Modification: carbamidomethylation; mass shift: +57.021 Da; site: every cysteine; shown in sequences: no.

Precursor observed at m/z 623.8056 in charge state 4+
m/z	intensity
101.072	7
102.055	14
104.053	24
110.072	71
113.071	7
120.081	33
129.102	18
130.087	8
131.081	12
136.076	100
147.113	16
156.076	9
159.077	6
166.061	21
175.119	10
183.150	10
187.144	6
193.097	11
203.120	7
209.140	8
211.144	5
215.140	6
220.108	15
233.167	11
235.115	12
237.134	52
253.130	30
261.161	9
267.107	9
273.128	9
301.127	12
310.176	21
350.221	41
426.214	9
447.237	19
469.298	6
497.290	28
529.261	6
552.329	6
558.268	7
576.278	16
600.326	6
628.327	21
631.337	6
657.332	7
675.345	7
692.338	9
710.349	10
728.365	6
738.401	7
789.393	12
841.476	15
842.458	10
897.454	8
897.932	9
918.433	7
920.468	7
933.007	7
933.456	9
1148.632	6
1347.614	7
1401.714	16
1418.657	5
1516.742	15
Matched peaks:
- 147.113: y1 +K
- 310.176: y2 +Y
- 447.237: y3 +H
- 576.278: y4 +E
- 675.345: y5 +V
- 789.393: y6 +N
- 918.433: y7 +E
- 1401.714: y11
- 1516.742: y12 +D
- 237.134: b2 +VH
- 350.221: b3 +L
- 497.290: b4 +F
- 628.327: b5 +M
- 129.102: y1-18
- 130.087: y1-17
- 558.268: y4-18
- 657.332: y5-18
- 209.140: a2
- 233.167: internal-LF-28
- 261.161: internal-LF
- 267.107: internal-EH
- 301.127: internal-HY
- 529.261: internal-HLFM
- 102.055: E immonium
- 104.053: M immonium
- 110.072: H immonium
- 120.081: F immonium
- 136.076: Y immonium
Ranking:
1. VHLFMAGGYDDRVLENVEHYK: 0.99
Modifications: none; Intensity explained: 65%; Protein: Alpha-1,3/1,6-mannosyltransferase ALG2 (Alg2, A6KJG8); Position in protein: 262-282; Taxon: Rattus norvegicus; Precursor neutral mass: 2491.193 Da

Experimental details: The sample was prepared from Rattus norvegicus. The sample: material: primary hippocampal neurons, immunoprecipitate; time: 10 days in vitro. Peptides were generated by digestion with trypsin. What were the spectra measured on? Q Exactive HF-X. Peaks come from MaxQuant's processed lists, in which most multiply charged fragments are given as 1+.